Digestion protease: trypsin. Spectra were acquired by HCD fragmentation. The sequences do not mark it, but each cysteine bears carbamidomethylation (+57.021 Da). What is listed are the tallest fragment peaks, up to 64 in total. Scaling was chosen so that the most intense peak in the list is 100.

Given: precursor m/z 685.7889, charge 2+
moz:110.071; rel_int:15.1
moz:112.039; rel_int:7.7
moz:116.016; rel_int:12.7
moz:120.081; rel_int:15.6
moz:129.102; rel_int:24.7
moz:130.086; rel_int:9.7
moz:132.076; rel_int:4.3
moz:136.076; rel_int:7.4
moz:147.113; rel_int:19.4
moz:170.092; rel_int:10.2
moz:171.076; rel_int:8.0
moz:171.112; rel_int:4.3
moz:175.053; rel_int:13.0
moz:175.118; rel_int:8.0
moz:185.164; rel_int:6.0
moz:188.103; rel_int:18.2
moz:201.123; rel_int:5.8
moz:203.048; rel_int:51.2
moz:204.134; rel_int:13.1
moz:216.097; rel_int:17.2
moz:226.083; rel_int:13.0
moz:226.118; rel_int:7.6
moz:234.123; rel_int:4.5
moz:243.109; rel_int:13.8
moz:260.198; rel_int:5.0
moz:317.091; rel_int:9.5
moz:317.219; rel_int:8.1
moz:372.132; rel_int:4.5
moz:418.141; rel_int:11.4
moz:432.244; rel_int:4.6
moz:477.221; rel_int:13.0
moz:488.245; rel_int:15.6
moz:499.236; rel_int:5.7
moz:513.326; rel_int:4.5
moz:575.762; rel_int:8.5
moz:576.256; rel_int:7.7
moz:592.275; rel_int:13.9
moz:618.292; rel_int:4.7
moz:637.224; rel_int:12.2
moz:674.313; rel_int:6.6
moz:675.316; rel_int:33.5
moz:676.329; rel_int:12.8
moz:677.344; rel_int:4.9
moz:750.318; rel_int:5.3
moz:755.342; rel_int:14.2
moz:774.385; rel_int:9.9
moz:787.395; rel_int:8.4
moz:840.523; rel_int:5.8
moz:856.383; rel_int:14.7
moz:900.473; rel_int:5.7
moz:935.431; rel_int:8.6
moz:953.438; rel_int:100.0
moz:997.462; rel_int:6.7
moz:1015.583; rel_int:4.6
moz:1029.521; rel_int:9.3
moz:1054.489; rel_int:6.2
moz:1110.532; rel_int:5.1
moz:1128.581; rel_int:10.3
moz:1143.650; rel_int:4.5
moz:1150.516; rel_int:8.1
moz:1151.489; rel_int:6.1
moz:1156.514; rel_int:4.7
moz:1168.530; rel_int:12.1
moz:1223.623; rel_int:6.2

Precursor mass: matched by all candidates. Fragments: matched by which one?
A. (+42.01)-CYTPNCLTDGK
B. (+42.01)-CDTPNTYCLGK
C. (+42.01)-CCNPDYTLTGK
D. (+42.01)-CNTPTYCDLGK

Candidate D. Looking at matched b and y ions, we get 4 for A, 5 for B, 4 for C and 14 for D.

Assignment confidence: confident
Assignments:
mz,ion
129.102,y1-H2O
130.086,y1-NH3
136.076,immonium Y
147.113,y1
171.112,int LG
175.053,a1
188.103,int NT-CO
203.048,b1
204.134,y2
216.097,int NT
317.091,b2
317.219,y3
418.141,b3
432.244,y4
477.221,y8^2
575.762,y10-H2O^2
576.256,y10-NH3^2
592.275,y5
637.224,int PTYCD
755.342,y6
856.383,y7
935.431,y8-H2O
953.438,y8
1054.489,y9
1150.516,y10-H2O
1168.530,y10